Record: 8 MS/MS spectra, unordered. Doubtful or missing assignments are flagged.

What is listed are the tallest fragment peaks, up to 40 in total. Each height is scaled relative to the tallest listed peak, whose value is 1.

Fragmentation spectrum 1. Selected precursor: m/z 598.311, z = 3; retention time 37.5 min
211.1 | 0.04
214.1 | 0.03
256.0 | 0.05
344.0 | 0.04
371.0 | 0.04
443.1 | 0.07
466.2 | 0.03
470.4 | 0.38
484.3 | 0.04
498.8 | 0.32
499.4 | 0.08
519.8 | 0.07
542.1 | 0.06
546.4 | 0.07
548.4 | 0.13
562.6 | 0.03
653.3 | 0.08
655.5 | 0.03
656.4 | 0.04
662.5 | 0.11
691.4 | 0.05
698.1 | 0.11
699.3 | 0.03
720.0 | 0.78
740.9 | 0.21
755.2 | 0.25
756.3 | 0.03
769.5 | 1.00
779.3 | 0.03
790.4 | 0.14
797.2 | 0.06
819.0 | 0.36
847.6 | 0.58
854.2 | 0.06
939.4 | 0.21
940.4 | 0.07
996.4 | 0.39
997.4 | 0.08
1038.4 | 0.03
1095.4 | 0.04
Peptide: none found

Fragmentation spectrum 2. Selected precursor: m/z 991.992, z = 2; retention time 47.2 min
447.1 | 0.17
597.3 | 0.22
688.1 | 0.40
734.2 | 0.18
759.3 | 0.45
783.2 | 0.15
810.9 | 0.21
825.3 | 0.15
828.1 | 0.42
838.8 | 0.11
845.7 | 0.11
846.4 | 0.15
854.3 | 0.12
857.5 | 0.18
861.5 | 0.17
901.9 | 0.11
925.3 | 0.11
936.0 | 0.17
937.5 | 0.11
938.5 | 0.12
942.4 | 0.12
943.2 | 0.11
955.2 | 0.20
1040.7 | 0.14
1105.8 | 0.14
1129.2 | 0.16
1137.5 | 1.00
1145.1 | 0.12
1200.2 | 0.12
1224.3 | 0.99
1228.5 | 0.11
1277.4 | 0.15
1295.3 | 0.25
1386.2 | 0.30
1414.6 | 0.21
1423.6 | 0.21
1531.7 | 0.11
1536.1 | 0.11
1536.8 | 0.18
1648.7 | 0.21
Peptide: (cam)-LYILQASPADAGEYVC(cam)R
Reliability: 75%
Peak identities:
447.1 | 0.17 = b3
597.3 | 0.22 = y4
688.1 | 0.40 = b5
734.2 | 0.18 = unknown
759.3 | 0.45 = b6
783.2 | 0.15 = y6
810.9 | 0.21 = unknown
825.3 | 0.15 = y15²⁺
828.1 | 0.42 = b7-H2O
838.8 | 0.11 = unknown
845.7 | 0.11 = unknown
846.4 | 0.15 = b7
854.3 | 0.12 = y7
857.5 | 0.18 = unknown
861.5 | 0.17 = unknown
901.9 | 0.11 = unknown
925.3 | 0.11 = b8-H2O
936.0 | 0.17 = unknown
937.5 | 0.11 = unknown
938.5 | 0.12 = unknown
942.4 | 0.12 = unknown
943.2 | 0.11 = unknown
955.2 | 0.20 = unknown
1040.7 | 0.14 = unknown
1105.8 | 0.14 = unknown
1129.2 | 0.16 = b10
1137.5 | 1.00 = y10
1145.1 | 0.12 = unknown
1200.2 | 0.12 = b11
1224.3 | 0.99 = y11
1228.5 | 0.11 = unknown
1277.4 | 0.15 = y12-H2O
1295.3 | 0.25 = y12
1386.2 | 0.30 = unknown
1414.6 | 0.21 = unknown
1423.6 | 0.21 = y13
1531.7 | 0.11 = b14-H2O
1536.1 | 0.11 = unknown
1536.8 | 0.18 = unknown
1648.7 | 0.21 = b15

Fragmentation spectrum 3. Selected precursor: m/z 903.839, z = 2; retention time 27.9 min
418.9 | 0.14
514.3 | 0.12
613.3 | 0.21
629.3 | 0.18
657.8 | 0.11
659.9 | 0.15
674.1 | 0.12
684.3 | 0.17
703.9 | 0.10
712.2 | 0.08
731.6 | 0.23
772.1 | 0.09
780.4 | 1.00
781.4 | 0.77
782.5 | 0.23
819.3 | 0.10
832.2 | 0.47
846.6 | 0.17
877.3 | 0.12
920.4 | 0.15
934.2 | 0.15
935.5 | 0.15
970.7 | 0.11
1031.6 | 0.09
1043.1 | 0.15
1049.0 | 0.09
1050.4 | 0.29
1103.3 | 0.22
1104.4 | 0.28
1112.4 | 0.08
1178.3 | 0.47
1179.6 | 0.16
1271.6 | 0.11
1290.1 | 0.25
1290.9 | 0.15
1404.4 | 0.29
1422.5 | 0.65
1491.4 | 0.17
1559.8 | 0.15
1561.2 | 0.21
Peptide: SC(cam)HDEEDDDGEEE(me)VK
Reliability: 35%
Also possible: SC(cam)HDEEDDDGEE(me)EVK (35%); SC(cam)HDEEDDDGE(me)EEVK (20%)
The doubt is over which residue is modified.
Source protein: Ryanodine receptor 2 (Ryr2, E9Q401)
Peak identities (best match):
418.9 | 0.14 = unknown
514.3 | 0.12 = unknown
613.3 | 0.21 = unknown
629.3 | 0.18 = b5 or y5-H2O
657.8 | 0.11 = unknown
659.9 | 0.15 = unknown
674.1 | 0.12 = unknown
684.3 | 0.17 = unknown
703.9 | 0.10 = unknown
712.2 | 0.08 = unknown
731.6 | 0.23 = unknown
772.1 | 0.09 = unknown
780.4 | 1.00 = y13²⁺
781.4 | 0.77 = unknown
782.5 | 0.23 = unknown
819.3 | 0.10 = y7
832.2 | 0.47 = unknown
846.6 | 0.17 = unknown
877.3 | 0.12 = unknown
920.4 | 0.15 = unknown
934.2 | 0.15 = y8
935.5 | 0.15 = unknown
970.7 | 0.11 = unknown
1031.6 | 0.09 = unknown
1043.1 | 0.15 = unknown
1049.0 | 0.09 = unknown
1050.4 | 0.29 = unknown
1103.3 | 0.22 = b9
1104.4 | 0.28 = unknown
1112.4 | 0.08 = unknown
1178.3 | 0.47 = y10
1179.6 | 0.16 = unknown
1271.6 | 0.11 = unknown
1290.1 | 0.25 = unknown
1290.9 | 0.15 = unknown
1404.4 | 0.29 = y12-H2O
1422.5 | 0.65 = y12
1491.4 | 0.17 = unknown
1559.8 | 0.15 = y13
1561.2 | 0.21 = b13

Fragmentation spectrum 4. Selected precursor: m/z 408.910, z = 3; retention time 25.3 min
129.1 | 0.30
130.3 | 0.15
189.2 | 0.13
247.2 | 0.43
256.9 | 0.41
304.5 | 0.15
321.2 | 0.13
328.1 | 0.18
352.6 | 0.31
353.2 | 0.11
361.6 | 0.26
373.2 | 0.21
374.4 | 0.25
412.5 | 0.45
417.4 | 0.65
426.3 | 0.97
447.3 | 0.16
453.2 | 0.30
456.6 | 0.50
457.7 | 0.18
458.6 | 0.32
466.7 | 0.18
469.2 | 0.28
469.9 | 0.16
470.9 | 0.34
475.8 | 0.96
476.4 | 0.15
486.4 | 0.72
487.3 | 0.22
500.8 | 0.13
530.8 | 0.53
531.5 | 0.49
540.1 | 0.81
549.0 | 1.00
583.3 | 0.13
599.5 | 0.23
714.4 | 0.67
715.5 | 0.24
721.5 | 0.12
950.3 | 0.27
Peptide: LRSEIDHVKK
Reliability: 80%
Peak identities:
129.1 | 0.30 = y1-H2O
130.3 | 0.15 = unknown
189.2 | 0.13 = unknown
247.2 | 0.43 = y6³⁺
256.9 | 0.41 = unknown
304.5 | 0.15 = unknown
321.2 | 0.13 = unknown
328.1 | 0.18 = unknown
352.6 | 0.31 = unknown
353.2 | 0.11 = unknown
361.6 | 0.26 = unknown
373.2 | 0.21 = unknown
374.4 | 0.25 = y3
412.5 | 0.45 = unknown
417.4 | 0.65 = b7-H2O²⁺
426.3 | 0.97 = b7²⁺
447.3 | 0.16 = unknown
453.2 | 0.30 = unknown
456.6 | 0.50 = unknown
457.7 | 0.18 = unknown
458.6 | 0.32 = unknown
466.7 | 0.18 = unknown
469.2 | 0.28 = b4-NH3 or y8-H2O²⁺
469.9 | 0.16 = unknown
470.9 | 0.34 = unknown
475.8 | 0.96 = b8²⁺
476.4 | 0.15 = unknown
486.4 | 0.72 = b4
487.3 | 0.22 = b4 iso1
500.8 | 0.13 = unknown
530.8 | 0.53 = unknown
531.5 | 0.49 = unknown
540.1 | 0.81 = b9²⁺
549.0 | 1.00 = unknown
583.3 | 0.13 = unknown
599.5 | 0.23 = b5
714.4 | 0.67 = b6
715.5 | 0.24 = b6 iso1
721.5 | 0.12 = y6-H2O
950.3 | 0.27 = unknown

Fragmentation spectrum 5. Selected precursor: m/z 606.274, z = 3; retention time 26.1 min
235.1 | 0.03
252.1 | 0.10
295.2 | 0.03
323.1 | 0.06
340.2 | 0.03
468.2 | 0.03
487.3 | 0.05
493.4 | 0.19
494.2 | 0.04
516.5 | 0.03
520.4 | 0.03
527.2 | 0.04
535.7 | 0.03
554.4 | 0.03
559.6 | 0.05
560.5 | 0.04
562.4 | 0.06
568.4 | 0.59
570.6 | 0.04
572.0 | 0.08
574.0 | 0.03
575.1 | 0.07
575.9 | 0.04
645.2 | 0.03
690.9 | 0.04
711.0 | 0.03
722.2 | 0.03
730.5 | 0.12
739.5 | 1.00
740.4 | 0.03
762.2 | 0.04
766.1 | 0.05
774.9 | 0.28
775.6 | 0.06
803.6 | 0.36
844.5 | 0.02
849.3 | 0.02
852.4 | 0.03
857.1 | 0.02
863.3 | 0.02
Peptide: NPGAPNC(cam)DKTGC(cam)GE(me)TPK
Reliability: 80%
Peak identities:
235.1 | 0.03 = unknown
252.1 | 0.10 = b3-NH3
295.2 | 0.03 = unknown
323.1 | 0.06 = b4-NH3
340.2 | 0.03 = b4
468.2 | 0.03 = unknown
487.3 | 0.05 = unknown
493.4 | 0.19 = y13³⁺
494.2 | 0.04 = unknown
516.5 | 0.03 = unknown
520.4 | 0.03 = unknown
527.2 | 0.04 = y5-H2O
535.7 | 0.03 = unknown
554.4 | 0.03 = unknown
559.6 | 0.05 = unknown
560.5 | 0.04 = unknown
562.4 | 0.06 = unknown
568.4 | 0.59 = y16³⁺
570.6 | 0.04 = unknown
572.0 | 0.08 = unknown
574.0 | 0.03 = unknown
575.1 | 0.07 = unknown
575.9 | 0.04 = unknown
645.2 | 0.03 = unknown
690.9 | 0.04 = y12²⁺
711.0 | 0.03 = unknown
722.2 | 0.03 = unknown
730.5 | 0.12 = y13-H2O²⁺
739.5 | 1.00 = y13²⁺
740.4 | 0.03 = unknown
762.2 | 0.04 = unknown
766.1 | 0.05 = unknown
774.9 | 0.28 = y14²⁺
775.6 | 0.06 = unknown
803.6 | 0.36 = y15²⁺
844.5 | 0.02 = unknown
849.3 | 0.02 = unknown
852.4 | 0.03 = unknown
857.1 | 0.02 = unknown
863.3 | 0.02 = y8

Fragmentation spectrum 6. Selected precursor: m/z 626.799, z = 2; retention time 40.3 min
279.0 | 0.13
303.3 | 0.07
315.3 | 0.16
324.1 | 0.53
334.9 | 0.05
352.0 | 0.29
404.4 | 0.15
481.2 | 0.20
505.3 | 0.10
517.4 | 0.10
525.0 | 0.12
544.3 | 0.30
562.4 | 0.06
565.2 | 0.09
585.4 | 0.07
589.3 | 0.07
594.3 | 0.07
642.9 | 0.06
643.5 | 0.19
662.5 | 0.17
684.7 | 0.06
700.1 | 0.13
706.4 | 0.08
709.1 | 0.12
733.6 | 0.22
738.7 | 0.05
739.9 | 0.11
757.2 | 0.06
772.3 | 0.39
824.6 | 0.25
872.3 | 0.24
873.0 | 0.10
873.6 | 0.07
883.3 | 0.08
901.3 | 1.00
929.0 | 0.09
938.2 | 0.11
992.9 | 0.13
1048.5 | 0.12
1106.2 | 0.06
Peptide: (cam)-FFEEVNDPAK
Reliability: 85%
Share of listed intensity explained: 57%; Cleavages seen: 7 of 9; Source protein: Very long-chain specific acyl-CoA dehydrogenase, mitochondrial (Acadvl, P50544)
Peak identities:
279.0 | 0.13 = unknown
303.3 | 0.07 = unknown
315.3 | 0.16 = y3
324.1 | 0.53 = a2
334.9 | 0.05 = unknown
352.0 | 0.29 = b2
404.4 | 0.15 = unknown
481.2 | 0.20 = b3
505.3 | 0.10 = unknown
517.4 | 0.10 = unknown
525.0 | 0.12 = y9²⁺
544.3 | 0.30 = y5
562.4 | 0.06 = unknown
565.2 | 0.09 = unknown
585.4 | 0.07 = unknown
589.3 | 0.07 = unknown
594.3 | 0.07 = unknown
642.9 | 0.06 = unknown
643.5 | 0.19 = y6
662.5 | 0.17 = unknown
684.7 | 0.06 = unknown
700.1 | 0.13 = unknown
706.4 | 0.08 = unknown
709.1 | 0.12 = b5
733.6 | 0.22 = unknown
738.7 | 0.05 = unknown
739.9 | 0.11 = unknown
757.2 | 0.06 = unknown
772.3 | 0.39 = y7
824.6 | 0.25 = unknown
872.3 | 0.24 = unknown
873.0 | 0.10 = unknown
873.6 | 0.07 = unknown
883.3 | 0.08 = y8-H2O
901.3 | 1.00 = y8
929.0 | 0.09 = unknown
938.2 | 0.11 = b7
992.9 | 0.13 = unknown
1048.5 | 0.12 = y9
1106.2 | 0.06 = b9

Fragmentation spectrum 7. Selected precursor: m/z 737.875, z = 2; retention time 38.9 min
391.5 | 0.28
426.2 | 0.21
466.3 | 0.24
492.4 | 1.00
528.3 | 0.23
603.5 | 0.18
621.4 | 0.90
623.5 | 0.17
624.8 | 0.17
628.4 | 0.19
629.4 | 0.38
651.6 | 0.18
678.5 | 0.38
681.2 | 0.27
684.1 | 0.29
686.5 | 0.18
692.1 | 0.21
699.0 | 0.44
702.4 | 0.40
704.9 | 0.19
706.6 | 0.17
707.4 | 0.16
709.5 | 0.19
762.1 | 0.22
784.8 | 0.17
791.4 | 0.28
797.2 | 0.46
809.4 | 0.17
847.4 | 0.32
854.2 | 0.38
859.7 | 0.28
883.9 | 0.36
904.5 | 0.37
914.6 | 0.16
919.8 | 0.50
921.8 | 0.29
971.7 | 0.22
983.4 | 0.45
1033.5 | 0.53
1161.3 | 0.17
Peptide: LAEQELIE(cam)TSER
Reliability: 65%
Also possible: LAEQE(cam)LIETSER (5%)
The doubt is over which residue is modified.
Peak identities (best match):
391.5 | 0.28 = unknown
426.2 | 0.21 = unknown
466.3 | 0.24 = unknown
492.4 | 1.00 = y4
528.3 | 0.23 = unknown
603.5 | 0.18 = unknown
621.4 | 0.90 = unknown
623.5 | 0.17 = unknown
624.8 | 0.17 = unknown
628.4 | 0.19 = unknown
629.4 | 0.38 = unknown
651.6 | 0.18 = unknown
678.5 | 0.38 = y5
681.2 | 0.27 = unknown
684.1 | 0.29 = unknown
686.5 | 0.18 = unknown
692.1 | 0.21 = unknown
699.0 | 0.44 = unknown
702.4 | 0.40 = unknown
704.9 | 0.19 = unknown
706.6 | 0.17 = unknown
707.4 | 0.16 = unknown
709.5 | 0.19 = unknown
762.1 | 0.22 = unknown
784.8 | 0.17 = unknown
791.4 | 0.28 = y6
797.2 | 0.46 = b7
809.4 | 0.17 = unknown
847.4 | 0.32 = unknown
854.2 | 0.38 = unknown
859.7 | 0.28 = unknown
883.9 | 0.36 = unknown
904.5 | 0.37 = y7
914.6 | 0.16 = unknown
919.8 | 0.50 = unknown
921.8 | 0.29 = unknown
971.7 | 0.22 = unknown
983.4 | 0.45 = b8
1033.5 | 0.53 = y8
1161.3 | 0.17 = unknown

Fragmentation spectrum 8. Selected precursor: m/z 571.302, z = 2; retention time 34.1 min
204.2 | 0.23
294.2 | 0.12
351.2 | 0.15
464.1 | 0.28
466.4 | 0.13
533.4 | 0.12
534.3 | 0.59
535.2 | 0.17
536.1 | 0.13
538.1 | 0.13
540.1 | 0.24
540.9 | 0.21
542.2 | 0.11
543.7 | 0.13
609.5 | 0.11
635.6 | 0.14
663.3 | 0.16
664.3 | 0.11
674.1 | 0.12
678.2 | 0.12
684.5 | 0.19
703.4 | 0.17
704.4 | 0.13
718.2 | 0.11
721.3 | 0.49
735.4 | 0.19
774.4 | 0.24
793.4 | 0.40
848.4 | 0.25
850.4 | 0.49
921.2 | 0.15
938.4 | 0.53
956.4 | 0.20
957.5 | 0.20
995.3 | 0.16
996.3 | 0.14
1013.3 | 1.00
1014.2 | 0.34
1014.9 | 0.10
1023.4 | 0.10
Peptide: KYEQE(cam)LFK
Reliability: 20%
Also possible: KYE(cam)QELFK (10%); KYEQELFK(cam) (5%)
The doubt is over which residue is modified.
Peak identities (best match):
204.2 | 0.23 = unknown
294.2 | 0.12 = y2
351.2 | 0.15 = unknown
464.1 | 0.28 = unknown
466.4 | 0.13 = unknown
533.4 | 0.12 = unknown
534.3 | 0.59 = unknown
535.2 | 0.17 = unknown
536.1 | 0.13 = unknown
538.1 | 0.13 = unknown
540.1 | 0.24 = unknown
540.9 | 0.21 = unknown
542.2 | 0.11 = unknown
543.7 | 0.13 = unknown
609.5 | 0.11 = unknown
635.6 | 0.14 = unknown
663.3 | 0.16 = unknown
664.3 | 0.11 = unknown
674.1 | 0.12 = unknown
678.2 | 0.12 = unknown
684.5 | 0.19 = unknown
703.4 | 0.17 = y5-H2O
704.4 | 0.13 = unknown
718.2 | 0.11 = b5-NH3
721.3 | 0.49 = y5
735.4 | 0.19 = b5
774.4 | 0.24 = unknown
793.4 | 0.40 = unknown
848.4 | 0.25 = b6
850.4 | 0.49 = y6
921.2 | 0.15 = unknown
938.4 | 0.53 = unknown
956.4 | 0.20 = unknown
957.5 | 0.20 = unknown
995.3 | 0.16 = b7
996.3 | 0.14 = unknown
1013.3 | 1.00 = y7
1014.2 | 0.34 = y7 iso1
1014.9 | 0.10 = unknown
1023.4 | 0.10 = unknown

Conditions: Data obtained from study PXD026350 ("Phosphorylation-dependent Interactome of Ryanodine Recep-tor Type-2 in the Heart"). Organism of origin: Mus musculus. The study maps proteins that bind the cardiac ryanodine receptor RyR2 in mouse ventricles and asks how phosphorylation at serine 2814 changes these interactions. Wild-type ventricular lysates were pulled down with anti-RyR2 antibody, IgG isotype control or beads only. Parallel anti-RyR2 pull-downs were done from wild-type, S2814A (non-phosphorylatable) and S2814D (phosphomimetic) knock-in mice. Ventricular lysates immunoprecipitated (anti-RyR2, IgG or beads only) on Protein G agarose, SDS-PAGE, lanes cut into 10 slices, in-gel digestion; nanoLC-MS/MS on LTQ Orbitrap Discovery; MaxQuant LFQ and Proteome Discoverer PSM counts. Sample conditions: material: heart ventricle lysate. The proteins were cleaved with trypsin. The instrument in this experiment was LTQ Orbitrap Discovery; ions were fragmented by CID. Fragment tolerance: 0.5 m/z.